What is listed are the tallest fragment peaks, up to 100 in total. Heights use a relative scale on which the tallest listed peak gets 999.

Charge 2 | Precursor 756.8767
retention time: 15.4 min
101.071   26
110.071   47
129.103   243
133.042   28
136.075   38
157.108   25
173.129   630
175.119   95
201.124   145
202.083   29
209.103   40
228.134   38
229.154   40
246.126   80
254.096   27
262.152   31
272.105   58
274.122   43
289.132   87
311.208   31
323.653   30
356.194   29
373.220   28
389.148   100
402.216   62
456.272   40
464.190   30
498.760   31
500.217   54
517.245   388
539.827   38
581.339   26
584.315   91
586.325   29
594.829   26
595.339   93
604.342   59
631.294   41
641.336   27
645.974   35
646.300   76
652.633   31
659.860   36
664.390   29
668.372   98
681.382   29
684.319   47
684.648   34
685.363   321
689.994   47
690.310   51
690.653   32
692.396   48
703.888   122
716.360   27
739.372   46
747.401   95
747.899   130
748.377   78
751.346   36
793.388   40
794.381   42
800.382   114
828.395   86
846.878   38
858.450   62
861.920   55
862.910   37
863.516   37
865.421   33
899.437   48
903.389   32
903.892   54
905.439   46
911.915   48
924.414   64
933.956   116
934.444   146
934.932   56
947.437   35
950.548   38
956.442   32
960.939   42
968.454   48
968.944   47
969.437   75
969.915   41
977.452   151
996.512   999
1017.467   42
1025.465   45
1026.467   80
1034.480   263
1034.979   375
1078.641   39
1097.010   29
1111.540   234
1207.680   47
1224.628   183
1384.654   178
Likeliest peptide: KC[Carbamidomethyl]LDPVDTPNPTR
Confidence in the match: secure
Alternative assignments: -
PTMs: carbamidomethylation on C2 | Elemental formula: C63H105N19O22S | Precursor mass error: -0.9 ppm | Bond coverage: 8 of 12 | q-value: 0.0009 | From protein: Antileukoproteinase (SLPI, P03973) | Neutral mass: 1511.739 Da | Peptide ends: one end was not made by the enzyme | Residues whose order the peaks leave open: P5-D7, P9-N10, P11-T12
Interpreted peaks:
175.119 → y1
373.220 → y3
584.315 → y5
685.363 → y6
996.512 → y9
498.760 → y9(2+)
1111.540 → y10
1224.628 → y11
1384.654 → y12
289.132 → b2
402.216 → b3
517.245 → b4
828.395 → b7
157.108 → y1-H2O
356.194 → y3-NH3
684.319 → y12-NH3(2+)
272.105 → b2-NH3
500.217 → b4-NH3
389.148 → C[Carbamidomethyl]LD internal
133.042 → Imm-C(cam)

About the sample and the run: Sample origin: Homo sapiens. The digesting enzyme was trypsin. The experiment used Orbitrap Fusion Lumos as its mass spectrometer.